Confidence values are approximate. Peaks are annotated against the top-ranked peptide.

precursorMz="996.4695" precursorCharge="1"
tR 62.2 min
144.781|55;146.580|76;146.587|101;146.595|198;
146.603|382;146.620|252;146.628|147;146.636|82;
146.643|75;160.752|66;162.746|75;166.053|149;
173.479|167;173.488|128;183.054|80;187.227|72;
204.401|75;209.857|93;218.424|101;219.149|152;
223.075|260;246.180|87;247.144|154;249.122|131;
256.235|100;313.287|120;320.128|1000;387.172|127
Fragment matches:
* 166.053 = y1
* 219.149 = a2
* 223.075 = y2
* 247.144 = b2
* 320.128 = y3
Rank 1: FVIDTTPGM(+15.99), strong
Chemical formula: C44H69N9O15S | Mass error: -1.2 ppm | Share of listed intensity explained: 38% | Bonds covered: 4 of 8

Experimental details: This one is from Homo sapiens. The peptides were not produced by a protease digestion step. The spectra were recorded on Orbitrap Fusion.